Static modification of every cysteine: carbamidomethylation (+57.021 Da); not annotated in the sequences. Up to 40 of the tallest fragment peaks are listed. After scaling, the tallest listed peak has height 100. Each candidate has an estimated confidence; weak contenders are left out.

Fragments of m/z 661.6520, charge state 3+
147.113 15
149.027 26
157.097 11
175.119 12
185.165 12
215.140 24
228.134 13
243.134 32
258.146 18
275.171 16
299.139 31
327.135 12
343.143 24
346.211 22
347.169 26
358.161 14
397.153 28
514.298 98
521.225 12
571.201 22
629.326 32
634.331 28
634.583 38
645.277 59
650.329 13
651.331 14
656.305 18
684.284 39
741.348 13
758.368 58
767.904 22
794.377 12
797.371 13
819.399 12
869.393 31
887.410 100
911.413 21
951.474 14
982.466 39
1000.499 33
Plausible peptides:
- YYDEIINALEEDPAAQK at M+1 [good]
Elemental formula: C88H132N20O32
Calculated mass: 1980.9317 Da
Source protein: Plexin-B2 (PLXNB2, O15031)
Order not shown by the fragments: D3-E4, P13-A14
Fragment annotation: 147.113 (y1) | 215.140 (internal EI-CO) | 228.134 (internal IN) | 243.134 (internal EI) | 258.146 (y2-NH3) | 275.171 (y2) | 299.139 (a2) | 327.135 (b2) | 346.211 (y3) | 358.161 (internal DEI) | 514.298 (y5) | 521.225 (internal YDEI) | 571.201 (b4) | 629.326 (y6) | 684.284 (b5) | 741.348 (y7-NH3) | 758.368 (y7) | 797.371 (b6) | 819.399 (y15-H2O²⁺) | 869.393 (y8-H2O) | 887.410 (y8) | 911.413 (b7) | 982.466 (b8) | 1000.499 (y9)

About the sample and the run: The sample originates from Homo sapiens. Conditions of this sample: strain: U2OS; treatment: hydroxyurea; time: 24 h; extract: His10-SUMO-2 conjugate purification (denaturing). The peptides result from digestion with trypsin. The experiment used HCD for fragmentation.